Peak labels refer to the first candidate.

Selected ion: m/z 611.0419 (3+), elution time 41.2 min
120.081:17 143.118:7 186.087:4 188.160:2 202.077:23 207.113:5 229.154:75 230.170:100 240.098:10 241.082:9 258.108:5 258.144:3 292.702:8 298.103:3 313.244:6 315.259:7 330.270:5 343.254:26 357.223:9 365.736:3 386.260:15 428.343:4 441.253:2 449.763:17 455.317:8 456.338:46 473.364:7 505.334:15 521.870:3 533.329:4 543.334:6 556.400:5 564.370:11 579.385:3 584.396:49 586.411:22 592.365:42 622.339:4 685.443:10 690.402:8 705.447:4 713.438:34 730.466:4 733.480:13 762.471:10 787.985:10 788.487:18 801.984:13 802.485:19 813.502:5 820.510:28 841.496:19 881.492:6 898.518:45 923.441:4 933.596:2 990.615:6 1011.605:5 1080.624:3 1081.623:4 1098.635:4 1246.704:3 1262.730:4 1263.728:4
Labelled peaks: {"y2 +PI": 229.154, "y3 +K[TMT6plex]": 586.411, "y4 +F": 733.480, "y5 +S": 820.510, "y6 +L": 933.596, "y7 +G": 990.615, "b1 +[TMT6plex]-L": 343.254, "b2 +L": 456.338, "b3 +Q": 584.396, "b4 +E": 713.438, "b5 +Q": 841.496, "b6 +G": 898.518, "b7 +L": 1011.605, "b8 +S": 1098.635, "b10^2 +FK[TMT6plex]": 801.984, "b6-NH3": 881.492, "b8-H2O": 1080.624, "a1": 315.259, "a2": 428.343, "a3": 556.400, "a4": 685.443, "a5": 813.502, "int. QG": 186.087, "int. QE-H2O": 240.098, "int. QE": 258.108, "int. GLS": 258.144, "int. K[TMT6plex]P": 455.317, "int. FK[TMT6plex]": 505.334, "int. SFK[TMT6plex]": 592.365, "int. LSFK[TMT6plex]": 705.447, "imm. F": 120.081, "whole tag": 230.170, "b10^2 13C": 802.485, "b8-H2O 13C": 1081.623}
Putative peptide: [TMT6plex]-LLQEQGLSFK[TMT6plex]PI
Match confidence: 99%
Mods: a TMT 6/10/11-plex tag on the N-terminus and a TMT 6/10/11-plex tag on K10 | Elemental formula: C80[13C]8H145N17[15N]2O22 | Calculated mass: 1830.1021 Da | Explained intensity: 75% | Bonds covered: 10 of 11 | Measured neutral mass: 1830.104 Da | Residues the ladder does not order: P11-I12

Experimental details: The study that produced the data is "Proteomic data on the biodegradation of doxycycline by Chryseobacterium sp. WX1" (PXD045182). Organism of origin: Chryseobacterium sp. P567. Recorded for this sample: strain: WX1; material: cells; time: 24 h; medium: doxycycline degradation medium. The enzyme used for digestion was trypsin. Note that the data were acquired on Orbitrap Exploris 480 with HCD fragmentation.